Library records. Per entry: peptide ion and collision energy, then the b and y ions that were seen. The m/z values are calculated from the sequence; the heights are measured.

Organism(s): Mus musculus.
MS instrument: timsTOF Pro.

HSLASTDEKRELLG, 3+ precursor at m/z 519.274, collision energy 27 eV
	'1060.56': 0.274 y9
	'959.52': 0.387 y8
	'844.49': 0.258 y7
	'841.37': 0.360 b8
	'740.89': 0.204 b13^2
	'715.45': 0.387 y6
	'712.33': 0.559 b7
	'709.88': 0.742 y13^2
	'684.35': 0.306 b12^2
	'666.36': 0.521 y12^2
	'627.81': 0.532 b11^2
	'609.82': 0.538 y11^2
	'597.30': 0.048 b6
	'587.35': 0.581 y5
	'574.30': 0.527 y10^2
	'530.79': 0.323 y9^2
	'496.25': 0.791 b5
	'480.26': 0.145 y8^2
	'422.75': 1.000 y7^2
	'409.22': 0.312 b4
	'358.23': 0.468 y6^2
	'356.67': 0.554 b7^2
	'338.18': 0.479 b3

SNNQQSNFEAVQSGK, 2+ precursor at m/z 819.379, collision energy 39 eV
	'1066.52': 0.538 y10
	'1049.43': 0.194 b9
	'979.48': 0.125 y9
	'920.39': 0.169 b8
	'865.44': 0.206 y8
	'773.32': 0.256 b7
	'718.37': 0.669 y7
	'659.27': 0.306 b6
	'589.33': 1.000 y6
	'572.24': 0.519 b5
	'518.29': 0.656 y5
	'444.18': 0.481 b4
	'419.22': 0.581 y4
	'316.13': 0.369 b3

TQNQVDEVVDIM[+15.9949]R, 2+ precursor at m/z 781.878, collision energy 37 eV
	'1091.54': 0.186 y9
	'1013.49': 0.265 b9
	'992.47': 0.672 y8
	'877.44': 0.089 y7
	'815.35': 0.655 b7
	'748.40': 0.301 y6
	'649.33': 0.186 y5
	'571.28': 0.372 b5
	'550.27': 0.487 y4
	'472.22': 0.381 b4
	'435.24': 0.664 y3
	'344.16': 1.000 b3

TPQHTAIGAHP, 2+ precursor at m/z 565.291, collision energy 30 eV
	'1028.53': 0.129 y10
	'1014.51': 0.230 b10
	'931.47': 0.388 y9
	'877.45': 1.000 b9
	'806.42': 0.287 b8
	'803.42': 0.281 y8
	'749.39': 0.438 b7
	'666.36': 0.416 y7
	'636.31': 0.393 b6
	'565.31': 0.629 y6
	'565.27': 0.118 b5
	'494.27': 0.438 y5
	'464.23': 0.315 b4
	'381.19': 0.287 y4
	'327.17': 0.365 b3
	'324.17': 0.466 y3

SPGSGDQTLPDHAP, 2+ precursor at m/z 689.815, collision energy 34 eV
	'1055.46': 0.850 b11
	'1050.49': 0.767 y10
	'878.44': 0.150 y8
	'843.38': 0.733 b9
	'730.30': 0.350 b8
	'629.25': 0.800 b7
	'536.25': 0.733 y5
	'501.19': 0.800 b6
	'324.17': 1.000 y3

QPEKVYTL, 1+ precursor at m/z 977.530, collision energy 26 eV
	'846.44': 0.396 b7
	'745.39': 0.423 b6
	'623.38': 1.000 y5
	'582.32': 0.648 b5
	'355.16': 0.522 b3

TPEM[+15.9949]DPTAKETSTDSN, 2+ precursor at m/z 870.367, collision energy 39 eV
	'1053.47': 0.663 y10
	'987.45': 0.350 b9
	'952.42': 0.513 y9
	'859.35': 0.288 b8
	'753.29': 0.288 y7
	'624.25': 1.000 y6
	'590.21': 0.763 b5
	'523.20': 0.300 y5
	'475.19': 0.575 b4

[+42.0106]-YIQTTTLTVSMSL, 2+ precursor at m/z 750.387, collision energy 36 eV
	'1063.57': 0.297 b9
	'964.50': 0.693 b8
	'952.50': 0.208 y9
	'863.45': 0.574 b7
	'750.41': 0.673 y7
	'750.37': 0.386 b6
	'649.32': 0.544 b5
	'637.32': 1.000 y6
	'548.27': 0.406 b4
	'536.27': 0.634 y5

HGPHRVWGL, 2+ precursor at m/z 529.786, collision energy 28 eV
	'921.51': 1.000 y8
	'870.45': 0.286 b7
	'864.48': 0.973 y7
	'767.43': 0.156 y6
	'684.37': 0.238 b6
	'630.37': 0.395 y5
	'585.30': 0.143 b5
	'474.27': 0.259 y4
	'429.20': 0.408 b4
	'375.20': 0.361 y3

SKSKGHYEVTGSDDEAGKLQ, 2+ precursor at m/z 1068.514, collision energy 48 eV
	'1019.46': 0.677 y10
	'1016.52': 0.192 b9
	'962.44': 0.565 y9
	'875.41': 0.333 y8
	'788.40': 1.000 b7
	'760.38': 0.545 y7
	'645.36': 0.414 y6
	'625.34': 0.818 b6
	'516.31': 0.545 y5
	'445.28': 0.737 y4
	'431.26': 0.939 b4
	'388.26': 0.444 y3

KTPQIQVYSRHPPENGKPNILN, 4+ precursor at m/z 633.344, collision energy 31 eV
	'1102.58': 0.303 y19^2
	'1038.55': 0.192 y18^2
	'1029.55': 0.308 b18^2
	'982.01': 0.264 y17^2
	'981.02': 0.231 b17^2
	'917.98': 0.409 y16^2
	'888.46': 0.226 b15^2
	'869.48': 0.264 y8
	'868.45': 0.312 y15^2
	'795.47': 0.250 b7
	'718.39': 0.168 b12^2
	'698.42': 0.120 y6
	'696.40': 0.168 b6
	'669.87': 0.221 b11^2
	'665.35': 0.466 y12^2
	'601.34': 0.274 b10^2
	'596.82': 1.000 y11^2
	'570.32': 0.389 y5
	'568.35': 0.260 b5
	'548.29': 0.317 y10^2
	'455.26': 0.255 b4
	'359.23': 0.183 y3

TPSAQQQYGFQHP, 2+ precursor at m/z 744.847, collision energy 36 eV
	'1004.46': 0.776 y8
	'904.42': 0.329 b8
	'876.40': 0.412 y7
	'748.34': 0.259 y6
	'741.35': 0.518 b7
	'613.29': 0.729 b6
	'585.28': 0.765 y5
	'528.26': 0.812 y4
	'485.24': 1.000 b5